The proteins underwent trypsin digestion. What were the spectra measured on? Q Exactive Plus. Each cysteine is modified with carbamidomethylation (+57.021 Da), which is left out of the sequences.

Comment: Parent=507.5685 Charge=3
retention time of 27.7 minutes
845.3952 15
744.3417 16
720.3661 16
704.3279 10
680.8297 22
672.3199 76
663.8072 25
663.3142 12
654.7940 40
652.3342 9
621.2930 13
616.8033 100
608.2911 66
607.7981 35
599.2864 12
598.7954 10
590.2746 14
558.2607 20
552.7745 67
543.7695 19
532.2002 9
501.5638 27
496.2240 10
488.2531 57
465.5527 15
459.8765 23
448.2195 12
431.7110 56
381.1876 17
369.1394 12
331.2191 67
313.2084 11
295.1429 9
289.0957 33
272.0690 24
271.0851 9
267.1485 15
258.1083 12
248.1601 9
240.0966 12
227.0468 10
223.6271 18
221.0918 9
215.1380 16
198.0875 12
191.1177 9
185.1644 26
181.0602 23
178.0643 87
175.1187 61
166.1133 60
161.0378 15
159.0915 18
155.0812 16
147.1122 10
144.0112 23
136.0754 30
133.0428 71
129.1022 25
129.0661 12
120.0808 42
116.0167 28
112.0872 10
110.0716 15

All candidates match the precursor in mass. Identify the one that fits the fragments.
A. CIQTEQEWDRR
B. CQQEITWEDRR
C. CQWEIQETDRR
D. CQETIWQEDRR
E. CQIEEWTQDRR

Answer: B

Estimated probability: 99%
Explained peaks: 616.80 y9++ | 672.32 y10-NH3++ | 133.04 a1 | 331.22 y2 | 552.77 y8++ | 608.29 y9-NH3++ | 175.12 y1 | 166.11 y2++ | 488.25 y7++ | 431.71 y6++ | 607.80 y9-H2O++ | 289.10 b2 | 501.56 prec-H2O+++ | 272.07 b2-NH3 | 680.83 y10++ | 558.26 y4-NH3 | 543.77 y8-H2O++ | 159.09 immonium W | 223.63 y3++ | 381.19 y5++ | 215.14 int IT | 744.34 y5-NH3 | 845.40 y6-NH3 | 240.10 int QE-H2O | 258.11 int QE | 313.21 y2-H2O | 112.09 immonium R-NH3 | 271.09 b2-H2O | 532.20 int TWED